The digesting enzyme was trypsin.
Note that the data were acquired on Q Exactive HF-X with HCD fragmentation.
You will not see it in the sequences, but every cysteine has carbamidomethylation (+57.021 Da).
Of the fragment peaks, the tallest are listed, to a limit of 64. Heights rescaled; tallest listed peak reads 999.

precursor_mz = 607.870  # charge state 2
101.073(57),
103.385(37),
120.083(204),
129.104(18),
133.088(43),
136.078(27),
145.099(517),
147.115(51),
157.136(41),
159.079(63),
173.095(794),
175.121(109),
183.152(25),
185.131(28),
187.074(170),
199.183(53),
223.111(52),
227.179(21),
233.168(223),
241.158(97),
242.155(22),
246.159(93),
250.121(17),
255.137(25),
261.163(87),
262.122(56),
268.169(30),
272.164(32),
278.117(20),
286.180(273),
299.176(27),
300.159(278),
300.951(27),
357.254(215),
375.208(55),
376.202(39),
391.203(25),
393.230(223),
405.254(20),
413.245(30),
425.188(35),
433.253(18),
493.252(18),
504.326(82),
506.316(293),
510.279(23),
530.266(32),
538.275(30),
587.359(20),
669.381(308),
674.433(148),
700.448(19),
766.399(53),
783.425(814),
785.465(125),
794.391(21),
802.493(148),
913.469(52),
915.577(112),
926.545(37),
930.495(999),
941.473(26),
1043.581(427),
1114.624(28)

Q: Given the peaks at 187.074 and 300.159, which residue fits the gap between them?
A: Gap of 113.085 observed, consistent with residue mass 113.084 for leucine or isoleucine (L/I).

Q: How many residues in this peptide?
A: The peptide is 11 residues long.

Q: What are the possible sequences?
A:
1. DALIQGIFPLK: 99%

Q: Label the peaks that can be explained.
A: 300.159 -> b3, 357.254 -> y3, 120.083 -> Imm-F, 187.074 -> b2, 674.433 -> y6, 802.493 -> y7, 785.465 -> y7-NH3, 915.577 -> y8, 504.326 -> y4, 159.079 -> a2, 101.073 -> Imm-Q, 147.115 -> y1, 272.164 -> a3, 413.245 -> b4, 299.176 -> IQG internal, 129.104 -> y1-H2O
Likely co-fragmented peptide: TALFNYLFAR (2+), giving 173.095 -> b2, 175.121 -> y1, 246.159 -> y2, 286.180 -> b3, 393.230 -> y3, 433.253 -> b4, 506.316 -> y4, 669.381 -> y5, 783.425 -> y6, 930.495 -> y7, 1043.581 -> y8, 1114.624 -> y9